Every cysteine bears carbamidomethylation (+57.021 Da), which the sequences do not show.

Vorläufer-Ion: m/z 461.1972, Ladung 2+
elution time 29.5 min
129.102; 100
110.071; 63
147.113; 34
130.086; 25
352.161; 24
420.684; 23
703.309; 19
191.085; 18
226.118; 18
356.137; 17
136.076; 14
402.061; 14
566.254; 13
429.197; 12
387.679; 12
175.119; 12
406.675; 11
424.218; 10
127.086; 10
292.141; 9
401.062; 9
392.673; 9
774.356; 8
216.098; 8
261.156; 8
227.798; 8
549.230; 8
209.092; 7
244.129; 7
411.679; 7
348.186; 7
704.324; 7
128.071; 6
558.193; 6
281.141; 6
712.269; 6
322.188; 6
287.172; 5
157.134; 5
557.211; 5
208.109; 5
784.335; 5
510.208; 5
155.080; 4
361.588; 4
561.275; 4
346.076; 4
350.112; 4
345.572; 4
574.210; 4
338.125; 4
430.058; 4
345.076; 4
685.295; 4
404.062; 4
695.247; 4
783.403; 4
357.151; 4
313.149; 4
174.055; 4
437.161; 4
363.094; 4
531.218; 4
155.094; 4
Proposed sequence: M[+15.9949]AHW[+31.9898]SNK (prob. 90%)
PTMs: oxidation on M1 and dioxidation on W4 | Formula: C38H56N12O13S | Error: -1.3 ppm | Matched intensity: 59% | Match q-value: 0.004 | From protein: Glutathione S-transferase Mu 1 (Gstm1, P10649) | Position in protein: 212-218 | Residues whose order the peaks leave open: none
Fragment ions: immonium H (110.071), y1-H2O (129.102), y1-NH3 (130.086), y1 (147.113), b2-CH4SO (155.080), a2 (191.085), y2-NH3 (244.129), y2 (261.156), b3-CH4SO (292.141), b3-H2O (338.125), y3 (348.186), y5²⁺ (352.161), b3 (356.137), y6²⁺ (387.679), precursor-CH4SO²⁺ (429.197), b4-CH4SO (510.208), y4-NH3 (549.230), internal HW[+31.9898]SN (557.211), y4 (566.254), b4 (574.210), y5-H2O (685.295), y5 (703.309), y6 (774.356)

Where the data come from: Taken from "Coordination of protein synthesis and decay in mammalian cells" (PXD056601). This one is from Mus musculus. Digested with trypsin. MS instrument: Orbitrap Exploris 480 | fragmentation: HCD.